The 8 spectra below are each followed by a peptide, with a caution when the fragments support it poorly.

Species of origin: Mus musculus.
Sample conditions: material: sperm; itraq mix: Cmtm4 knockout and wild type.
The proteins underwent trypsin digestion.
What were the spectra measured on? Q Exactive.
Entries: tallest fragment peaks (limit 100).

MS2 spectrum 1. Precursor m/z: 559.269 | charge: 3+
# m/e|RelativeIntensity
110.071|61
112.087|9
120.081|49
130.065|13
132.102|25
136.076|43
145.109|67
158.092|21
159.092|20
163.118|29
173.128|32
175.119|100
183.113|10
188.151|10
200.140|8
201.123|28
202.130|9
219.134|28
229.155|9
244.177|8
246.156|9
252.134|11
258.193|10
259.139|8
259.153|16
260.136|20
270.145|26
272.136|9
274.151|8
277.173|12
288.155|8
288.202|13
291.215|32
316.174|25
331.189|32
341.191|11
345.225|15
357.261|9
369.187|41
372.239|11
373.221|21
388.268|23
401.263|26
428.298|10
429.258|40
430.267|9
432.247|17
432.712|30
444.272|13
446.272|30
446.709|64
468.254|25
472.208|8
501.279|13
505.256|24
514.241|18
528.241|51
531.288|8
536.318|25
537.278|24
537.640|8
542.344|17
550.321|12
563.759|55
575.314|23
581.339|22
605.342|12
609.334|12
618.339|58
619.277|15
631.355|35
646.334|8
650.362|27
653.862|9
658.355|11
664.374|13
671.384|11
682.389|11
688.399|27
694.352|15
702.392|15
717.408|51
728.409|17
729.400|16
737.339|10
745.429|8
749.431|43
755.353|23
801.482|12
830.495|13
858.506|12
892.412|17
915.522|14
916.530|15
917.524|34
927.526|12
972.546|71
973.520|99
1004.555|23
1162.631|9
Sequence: (+144.10)-FTTTC(+57.02)HYAYPASL
Posterior probability: 98%
From protein: Protein SPMIP9 (Spmip9, Q9DAG4)
Taxon: Mus musculus
Assignments: intact tag at 145.11, b6++ at 446.71, Imm-H at 110.07, b8++ at 563.76, b7++ at 528.24, Imm-F at 120.08, Imm-Y at 136.08, y2-H2O at 201.12, y2 at 219.13, y1 at 132.10, b5 at 755.35, b6 at 892.41, b5-H2O at 737.34

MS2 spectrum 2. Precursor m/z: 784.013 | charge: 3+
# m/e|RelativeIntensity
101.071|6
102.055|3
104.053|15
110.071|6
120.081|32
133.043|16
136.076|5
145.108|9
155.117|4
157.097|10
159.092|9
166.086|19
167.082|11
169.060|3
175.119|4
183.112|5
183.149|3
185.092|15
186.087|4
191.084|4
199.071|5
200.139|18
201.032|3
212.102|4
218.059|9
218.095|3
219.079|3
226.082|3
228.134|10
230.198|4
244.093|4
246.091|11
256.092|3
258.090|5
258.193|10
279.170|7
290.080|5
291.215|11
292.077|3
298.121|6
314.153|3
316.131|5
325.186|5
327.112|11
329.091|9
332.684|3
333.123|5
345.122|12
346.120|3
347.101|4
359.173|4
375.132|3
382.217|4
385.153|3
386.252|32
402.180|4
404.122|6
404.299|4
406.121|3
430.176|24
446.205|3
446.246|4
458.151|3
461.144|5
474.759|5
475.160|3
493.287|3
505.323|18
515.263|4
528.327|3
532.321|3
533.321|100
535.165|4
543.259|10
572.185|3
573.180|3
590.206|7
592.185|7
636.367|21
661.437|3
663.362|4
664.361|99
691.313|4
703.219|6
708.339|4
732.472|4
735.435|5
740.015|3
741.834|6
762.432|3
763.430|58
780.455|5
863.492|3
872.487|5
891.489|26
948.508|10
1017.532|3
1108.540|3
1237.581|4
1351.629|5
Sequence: (+144.10)-LQFMVQGC(+57.02)ENMC(+57.02)PSMNLF
Posterior probability: 99%
From protein: Acrosomal protein SP-10 (Acrv1, P50289)
Taxon: Mus musculus
Assignments: b3 at 533.32, b4 at 664.36, b5 at 763.43, Imm-F at 120.08, b2 at 386.25, b6 at 891.49, int(PSMN) at 430.18, a4 at 636.37, y1 at 166.09, int(VQ-CO) at 200.14, a3 at 505.32, Imm-C(cam) at 133.04, Imm-M at 104.05, int(PS) at 185.09, int(C(+57.02)PS) at 345.12, int(PS-H2O) at 167.08, int(NM) at 246.09, int(C(+57.02)PS-H2O) at 327.11, b1 at 258.19, int(VQ) at 228.13, int(PS-CO) at 157.10, int(PSMNL) at 543.26, b7 at 948.51, int(GC(+57.02)E-H2O) at 329.09, int(GC(+57.02)) at 218.06, intact tag at 145.11, y2 at 279.17, int(PSM-H2O) at 298.12, Imm-Q at 101.07, int(C(+57.02)EN) at 404.12, b10 at 1351.63, int(SMN) at 333.12, int(C(+57.02)E) at 290.08, int(GC(+57.02)EN) at 461.14, int(PSM) at 316.13, int(C(+57.02)P) at 258.09, a5 at 735.44, int(GC(+57.02)E) at 347.10, b9 at 1237.58, int(MVQ) at 359.17, int(QG) at 186.09, int(SM-CO) at 191.08, y6 at 708.34, y6-NH3 at 691.31, int(C(+57.02)ENM) at 535.17, int(EN) at 244.09, a1 at 230.20, Imm-E at 102.06, int(MC(+57.02)) at 292.08, a6 at 863.49, int(ENM) at 375.13, int(QGC(+57.02)E) at 475.16, int(QGC(+57.02)) at 346.12, int(EN-H2O) at 226.08, b8 at 1108.54, int(SMNL) at 446.21, int(NMC(+57.02)) at 406.12, int(NM-CO) at 218.10, int(SM) at 219.08

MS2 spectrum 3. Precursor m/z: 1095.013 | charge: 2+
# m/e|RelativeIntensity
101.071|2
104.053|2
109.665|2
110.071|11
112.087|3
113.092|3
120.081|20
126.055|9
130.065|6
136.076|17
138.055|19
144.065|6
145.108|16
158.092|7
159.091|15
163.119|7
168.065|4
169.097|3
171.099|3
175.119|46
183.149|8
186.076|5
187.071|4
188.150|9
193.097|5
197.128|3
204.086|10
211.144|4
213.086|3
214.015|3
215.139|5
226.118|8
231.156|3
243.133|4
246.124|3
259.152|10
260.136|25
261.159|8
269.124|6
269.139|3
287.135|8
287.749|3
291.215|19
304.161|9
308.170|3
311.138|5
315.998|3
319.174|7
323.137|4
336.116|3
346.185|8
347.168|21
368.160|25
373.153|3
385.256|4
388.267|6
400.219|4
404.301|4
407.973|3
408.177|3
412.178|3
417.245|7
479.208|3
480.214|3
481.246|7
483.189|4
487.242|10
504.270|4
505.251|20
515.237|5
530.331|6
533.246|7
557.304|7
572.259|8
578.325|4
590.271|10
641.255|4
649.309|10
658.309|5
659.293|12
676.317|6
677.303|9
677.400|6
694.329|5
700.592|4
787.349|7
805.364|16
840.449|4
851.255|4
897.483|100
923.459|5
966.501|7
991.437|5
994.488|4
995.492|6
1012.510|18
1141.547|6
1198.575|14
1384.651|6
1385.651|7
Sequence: (+144.10)-NSWGSQWGEN(+0.98)GYFLIER with an M+1 precursor
Posterior probability: 70%
Lower-ranked matches: (+144.10)-N(+0.98)SWGSQWGENGYFLIER with an M+1 precursor, 20%
From protein: Pro-cathepsin H (Ctsh, P49935)
Taxon: Mus musculus
Assignments (first sequence): y7 at 897.48, y1 at 175.12, int(GYF) at 368.16, Imm-F at 120.08, y8 at 1012.51, Imm-Y at 136.08, intact tag at 145.11, Imm-W at 159.09, y10 at 1198.58, b5-NH3 at 659.29, b1 at 259.15, y2 at 304.16, y2-NH3 at 287.14, b4-NH3 at 572.26, int(FL) at 261.16, b2 at 346.19, y1-NH3 at 158.09, b6-NH3 at 787.35, y11 isotope at 1385.65, y3 at 417.25, int(GYFL) at 481.25, y8-NH3 at 995.49, y5 at 677.40, y11 at 1384.65, y4 at 530.33, b5 at 676.32, y9 at 1141.55, int(IE-CO) at 215.14, int(YF) at 311.14, b5-H2O at 658.31, b3-NH3 at 515.24, y3-NH3 at 400.22, a3 at 504.27, int(IE) at 243.13, int(N(+0.98)GYF) at 483.19, int(GE) at 187.07, a1 at 231.16, int(N(+0.98)GY) at 336.12, int(WGE) at 373.15, Imm-R-NH3 at 112.09, Imm-Q at 101.07

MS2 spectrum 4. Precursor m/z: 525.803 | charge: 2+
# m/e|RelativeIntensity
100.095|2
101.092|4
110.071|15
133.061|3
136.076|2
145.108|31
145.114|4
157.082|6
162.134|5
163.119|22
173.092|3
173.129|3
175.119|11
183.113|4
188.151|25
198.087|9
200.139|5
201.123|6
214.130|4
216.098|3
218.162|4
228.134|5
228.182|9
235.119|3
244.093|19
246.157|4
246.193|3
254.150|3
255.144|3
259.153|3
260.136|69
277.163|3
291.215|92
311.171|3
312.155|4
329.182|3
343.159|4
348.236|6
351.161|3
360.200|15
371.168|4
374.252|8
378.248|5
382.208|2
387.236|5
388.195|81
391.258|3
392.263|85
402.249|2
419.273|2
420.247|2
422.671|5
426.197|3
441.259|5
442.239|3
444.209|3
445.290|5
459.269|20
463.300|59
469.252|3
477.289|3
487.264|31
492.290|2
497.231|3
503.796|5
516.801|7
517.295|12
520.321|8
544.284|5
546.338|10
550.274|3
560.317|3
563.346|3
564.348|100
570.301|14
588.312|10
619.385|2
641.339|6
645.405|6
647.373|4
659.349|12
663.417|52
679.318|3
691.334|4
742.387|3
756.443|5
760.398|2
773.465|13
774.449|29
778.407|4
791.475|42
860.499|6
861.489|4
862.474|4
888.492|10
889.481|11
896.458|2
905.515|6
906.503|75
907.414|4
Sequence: (+144.10)-N(+0.98)QVTATK(+144.10)
Posterior probability: 99%
From protein: Dihydrolipoyl dehydrogenase, mitochondrial (Dld, O08749)
Taxon: Mus musculus
Assignments: y4 at 564.35, y1 at 291.22, y2 at 392.26, b2 at 388.20, b1 at 260.14, y3 at 463.30, y5 at 663.42, y6 at 791.48, intact tag at 145.11, b3 at 487.26, y6-NH3 at 774.45, a3 at 459.27, a2 at 360.20, b4-H2O at 570.30, y6-H2O at 773.47, b5 at 659.35, precursor-NH3++ at 517.30, b4 at 588.31, y4-H2O at 546.34, y2-H2O at 374.25, precursor-H2O++ at 516.80, y5-H2O at 645.41, b5-H2O at 641.34, int(VT) at 201.12, int(QV-CO) at 200.14, y3-H2O at 445.29, int(QV) at 228.13, y6-H2O++ at 387.24, b2-NH3 at 371.17, int(VT-H2O) at 183.11, int(TA) at 173.09, int(QVT) at 329.18, b6-H2O at 742.39, b3-H2O at 469.25, int(VT-CO) at 173.13, int(QVT-H2O) at 311.17, a4 at 560.32, b6 at 760.40

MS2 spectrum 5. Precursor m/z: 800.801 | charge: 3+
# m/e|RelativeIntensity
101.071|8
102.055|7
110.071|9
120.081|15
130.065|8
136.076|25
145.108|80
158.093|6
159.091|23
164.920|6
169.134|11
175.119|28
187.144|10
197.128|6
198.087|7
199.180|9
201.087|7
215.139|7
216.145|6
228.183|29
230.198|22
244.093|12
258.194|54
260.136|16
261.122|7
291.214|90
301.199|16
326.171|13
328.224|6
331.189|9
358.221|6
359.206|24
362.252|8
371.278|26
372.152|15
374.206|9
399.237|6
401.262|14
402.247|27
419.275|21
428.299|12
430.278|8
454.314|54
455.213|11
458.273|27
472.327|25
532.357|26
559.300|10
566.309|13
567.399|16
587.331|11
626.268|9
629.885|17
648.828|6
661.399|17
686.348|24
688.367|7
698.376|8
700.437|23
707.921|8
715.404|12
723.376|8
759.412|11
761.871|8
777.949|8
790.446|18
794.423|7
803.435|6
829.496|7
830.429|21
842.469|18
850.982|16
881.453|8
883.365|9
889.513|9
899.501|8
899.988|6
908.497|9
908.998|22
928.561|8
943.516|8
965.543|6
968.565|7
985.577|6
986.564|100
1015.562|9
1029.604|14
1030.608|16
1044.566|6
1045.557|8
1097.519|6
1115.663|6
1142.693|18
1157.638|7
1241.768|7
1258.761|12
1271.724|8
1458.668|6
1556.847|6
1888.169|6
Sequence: (+144.10)-LITIN(+0.98)QQWK(+144.10)PVEELQK(+144.10)
Posterior probability: 99%
From protein: Normal mucosa of esophagus-specific gene 1 protein (Nmes1, Q810Q5)
Taxon: Mus musculus
Assignments: y7 at 986.56, y1 at 291.21, intact tag at 145.11, b1 at 258.19, b3-H2O at 454.31, y2-NH3 at 402.25, b2 at 371.28, y3 at 532.36, b3 at 472.33, b5 at 700.44, Imm-W at 159.09, a1 at 230.20, y2 at 419.28, y11-NH3++ at 842.47, y5 at 790.45, y8++ at 629.89, y4 at 661.40, y11++ at 850.98, b4-H2O at 567.40, int(N(+0.98)QQ) at 372.15, y2-H2O at 401.26, int(PVE) at 326.17, int(QQWK(+144.10)) at 715.40, y8 at 1258.76, int(N(+0.98)Q) at 244.09, int(PVEE) at 455.21, int(PV-CO) at 169.13, int(IT-CO) at 187.14, y14++ at 1015.56, y6 at 889.51, y12++ at 908.50, y10-H2O++ at 777.95, b9++ at 707.92, Imm-Q at 101.07, int(IT) at 215.14, Imm-E at 102.06, int(PV) at 197.13, int(ITI) at 328.22, y12-NH3++ at 899.99

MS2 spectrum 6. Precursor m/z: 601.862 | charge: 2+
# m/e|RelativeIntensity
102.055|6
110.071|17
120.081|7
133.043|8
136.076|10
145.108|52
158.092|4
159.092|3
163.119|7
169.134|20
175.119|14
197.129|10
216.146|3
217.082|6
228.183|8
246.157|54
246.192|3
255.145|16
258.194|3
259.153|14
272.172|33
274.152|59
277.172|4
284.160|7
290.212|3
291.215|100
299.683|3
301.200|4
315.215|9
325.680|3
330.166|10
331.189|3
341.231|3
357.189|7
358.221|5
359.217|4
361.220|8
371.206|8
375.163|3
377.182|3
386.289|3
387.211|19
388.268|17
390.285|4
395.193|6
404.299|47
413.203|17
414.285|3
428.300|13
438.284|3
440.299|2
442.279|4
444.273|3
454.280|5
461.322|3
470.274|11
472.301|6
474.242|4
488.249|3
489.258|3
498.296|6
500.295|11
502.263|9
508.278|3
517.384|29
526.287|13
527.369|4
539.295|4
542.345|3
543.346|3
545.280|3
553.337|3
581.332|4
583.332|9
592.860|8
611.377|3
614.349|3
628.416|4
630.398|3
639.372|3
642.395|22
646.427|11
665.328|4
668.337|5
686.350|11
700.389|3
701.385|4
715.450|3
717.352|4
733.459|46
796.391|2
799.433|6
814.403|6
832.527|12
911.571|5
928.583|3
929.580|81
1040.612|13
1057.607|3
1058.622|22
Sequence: (+144.10)-EPVSELLK(+144.10)
Posterior probability: 99%
From protein: Cathepsin D (Ctsd, P18242)
Taxon: Mus musculus
Assignments: y1 at 291.22, y7 at 929.58, b1 at 274.15, a1 at 246.16, intact tag at 145.11, y2 at 404.30, y5 at 733.46, y3 at 517.38, int(PV-CO) at 169.13, int(PVSE) at 413.20, int(PVSEL) at 526.29, y6 at 832.53, y4 at 646.43, b3 at 470.27, b5 at 686.35, int(PV) at 197.13, int(SEL) at 330.17, b2 at 371.21, precursor-H2O++ at 592.86, int(PVS) at 284.16, int(SE) at 217.08, b6 at 799.43, Imm-E at 102.06, b5-H2O at 668.34, y7-H2O at 911.57, a3 at 442.28, b4-H2O at 539.30, y4-H2O at 628.42, int(PVSELL) at 639.37, y5-H2O at 715.45, y2-H2O at 386.29

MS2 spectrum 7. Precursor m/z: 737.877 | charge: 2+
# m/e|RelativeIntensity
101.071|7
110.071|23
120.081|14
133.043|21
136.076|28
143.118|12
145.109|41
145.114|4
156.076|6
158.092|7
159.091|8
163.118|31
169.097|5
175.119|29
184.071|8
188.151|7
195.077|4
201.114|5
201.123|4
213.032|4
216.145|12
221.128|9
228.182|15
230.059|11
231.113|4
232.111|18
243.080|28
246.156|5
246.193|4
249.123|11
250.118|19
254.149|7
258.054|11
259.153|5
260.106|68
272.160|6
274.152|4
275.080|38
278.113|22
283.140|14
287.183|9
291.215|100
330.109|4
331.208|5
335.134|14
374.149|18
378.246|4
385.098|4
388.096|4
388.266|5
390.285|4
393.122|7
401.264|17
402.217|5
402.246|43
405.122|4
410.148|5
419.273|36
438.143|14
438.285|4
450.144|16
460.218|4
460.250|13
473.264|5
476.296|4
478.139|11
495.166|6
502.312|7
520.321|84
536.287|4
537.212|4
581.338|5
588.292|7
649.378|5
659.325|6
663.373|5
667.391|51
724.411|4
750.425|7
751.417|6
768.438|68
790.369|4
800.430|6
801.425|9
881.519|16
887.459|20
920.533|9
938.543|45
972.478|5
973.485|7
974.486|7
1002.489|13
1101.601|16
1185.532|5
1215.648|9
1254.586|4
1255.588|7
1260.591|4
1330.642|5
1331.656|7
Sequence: VC(+57.02)NYGLTFTQK(+144.10)
Posterior probability: 99%
From protein: Non-selective voltage-gated ion channel VDAC3 (Vdac3, Q60931)
Taxon: Mus musculus
Assignments: y1 at 291.22, y3 at 520.32, y5 at 768.44, b2 at 260.11, y4 at 667.39, y7 at 938.54, y2-NH3 at 402.25, intact tag at 145.11, int(C(+57.02)N) at 275.08, y2 at 419.27, Imm-Y at 136.08, int(NY) at 278.11, Imm-C(cam) at 133.04, int(NY-CO) at 250.12, a2 at 232.11, b3 at 374.15, y2-H2O at 401.26, y8 at 1101.60, y6 at 881.52, Imm-F at 120.08, int(NYG) at 335.13, int(C(+57.02)NY) at 438.14, int(TF) at 249.12, int(TF-CO) at 221.13, y9 at 1215.65, y7-H2O at 920.53, int(GLT-H2O) at 254.15, y3-H2O at 502.31, y5-H2O at 750.43, Imm-Q at 101.07, y5-NH3 at 751.42, int(GLT) at 272.16, int(C(+57.02)NYG) at 495.17, y4-H2O at 649.38, int(TF-H2O) at 231.11, b4 at 537.21

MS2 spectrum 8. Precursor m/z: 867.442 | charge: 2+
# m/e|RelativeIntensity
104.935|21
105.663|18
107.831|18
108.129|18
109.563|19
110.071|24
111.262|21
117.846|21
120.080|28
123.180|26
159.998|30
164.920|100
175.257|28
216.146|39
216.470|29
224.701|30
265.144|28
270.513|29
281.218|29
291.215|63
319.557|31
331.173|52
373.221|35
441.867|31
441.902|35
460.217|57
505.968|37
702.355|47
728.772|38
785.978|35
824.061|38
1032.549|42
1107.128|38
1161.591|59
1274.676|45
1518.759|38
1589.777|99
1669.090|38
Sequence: (+144.10)-ADEIESYLENLK(+144.10), carrying a sodium ion in place of a proton (+21.982 Da) at an undetermined site
Posterior probability: 90%
From protein: Transmembrane protein 87A (Tmem87a, Q8BXN9)
Taxon: Mus musculus
Assignments: y1 at 291.22, y8 at 1161.59, b3 at 460.22, b2 at 331.17, y9 at 1274.68, y7 at 1032.55, b1 at 216.15, y11 at 1518.76